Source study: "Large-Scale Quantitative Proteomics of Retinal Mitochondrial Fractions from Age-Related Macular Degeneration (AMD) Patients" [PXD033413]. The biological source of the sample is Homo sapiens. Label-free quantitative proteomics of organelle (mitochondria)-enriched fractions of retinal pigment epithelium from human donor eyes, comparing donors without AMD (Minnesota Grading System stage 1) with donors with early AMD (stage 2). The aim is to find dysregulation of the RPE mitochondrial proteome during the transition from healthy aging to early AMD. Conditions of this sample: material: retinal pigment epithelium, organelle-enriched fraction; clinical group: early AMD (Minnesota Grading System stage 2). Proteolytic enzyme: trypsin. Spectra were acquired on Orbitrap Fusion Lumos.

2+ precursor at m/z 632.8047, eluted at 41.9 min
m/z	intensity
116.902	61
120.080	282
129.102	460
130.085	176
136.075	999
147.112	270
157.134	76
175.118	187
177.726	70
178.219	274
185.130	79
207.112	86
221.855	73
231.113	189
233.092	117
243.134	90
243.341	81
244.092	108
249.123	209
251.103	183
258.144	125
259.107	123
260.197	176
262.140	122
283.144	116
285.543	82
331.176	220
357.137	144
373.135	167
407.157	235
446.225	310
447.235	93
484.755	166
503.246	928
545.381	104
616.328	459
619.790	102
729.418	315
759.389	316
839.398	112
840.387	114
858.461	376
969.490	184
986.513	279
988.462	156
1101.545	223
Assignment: YDQELLGPSDK (prob. 99%)
Mods: none; Molecular formula: C55H85N13O21; Calculated mass: 1263.5983 Da; Precursor error: -2.7 ppm; Explained intensity: 62%; Cleavages seen: 9 of 10; Species: Homo sapiens; Peptide ends: one end was not made by the enzyme; Order not shown by the fragments: P8-S9
Assignments:
  129.102 y1-H2O
  130.085 y1-NH3
  136.075 Imm-Y
  147.112 y1
  243.134 internal EL
  244.092 internal DQ
  251.103 a2
  262.140 y2
  373.135 internal DQE
  407.157 b3
  446.225 y4
  484.755 y9-H2O++
  503.246 y5
  616.328 y6
  729.418 y7
  858.461 y8
  969.490 y9-NH3
  986.513 y9
  1101.545 y10